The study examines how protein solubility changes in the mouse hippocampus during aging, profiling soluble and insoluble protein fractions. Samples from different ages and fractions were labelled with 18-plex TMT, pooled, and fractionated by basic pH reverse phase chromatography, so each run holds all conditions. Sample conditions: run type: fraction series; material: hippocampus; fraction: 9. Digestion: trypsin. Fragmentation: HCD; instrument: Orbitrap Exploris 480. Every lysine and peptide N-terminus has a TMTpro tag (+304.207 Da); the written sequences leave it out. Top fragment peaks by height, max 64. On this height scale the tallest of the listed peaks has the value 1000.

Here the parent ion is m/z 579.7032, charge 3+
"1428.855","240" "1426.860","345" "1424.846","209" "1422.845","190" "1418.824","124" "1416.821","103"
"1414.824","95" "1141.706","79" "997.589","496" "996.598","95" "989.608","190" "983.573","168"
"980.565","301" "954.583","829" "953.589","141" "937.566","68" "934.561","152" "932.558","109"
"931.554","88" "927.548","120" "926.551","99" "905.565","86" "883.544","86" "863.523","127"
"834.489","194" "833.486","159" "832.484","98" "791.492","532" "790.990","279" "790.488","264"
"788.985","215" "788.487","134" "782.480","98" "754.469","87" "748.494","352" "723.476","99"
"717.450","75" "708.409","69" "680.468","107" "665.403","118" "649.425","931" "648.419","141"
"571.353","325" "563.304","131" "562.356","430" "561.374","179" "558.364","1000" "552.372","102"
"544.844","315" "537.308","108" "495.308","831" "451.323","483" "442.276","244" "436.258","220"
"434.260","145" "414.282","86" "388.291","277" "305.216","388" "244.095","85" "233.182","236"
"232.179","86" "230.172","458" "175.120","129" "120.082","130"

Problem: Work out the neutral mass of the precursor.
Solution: 1736.088 Da = 3 × (m/z − 1.00728).

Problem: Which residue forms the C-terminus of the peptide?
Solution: Lysine, written K.

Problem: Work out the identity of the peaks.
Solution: 451.323 y1 +K; 552.372 y2 +T; 649.425 y3 +P; 748.494 y4 +V; 863.523 y5 +D; 648.419 y6^2 +K; 442.276 b1 +H; 989.608 b3 +KD; 495.308 b3^2; 544.844 b4^2 +V; 414.282 a1; 305.216 intact tag

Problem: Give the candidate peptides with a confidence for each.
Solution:
1. HKDVPTK: near certain, 99%

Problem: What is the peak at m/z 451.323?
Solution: m/z 451.323: y1, the last residue (K), charge 1+.

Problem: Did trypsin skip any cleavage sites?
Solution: 1, after K2.

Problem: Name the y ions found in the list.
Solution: y1, y2, y3, y4, y5 and y6.

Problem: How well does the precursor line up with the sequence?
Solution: Using the theoretical m/z of 579.6995, one obtains an error of +6.4 ppm.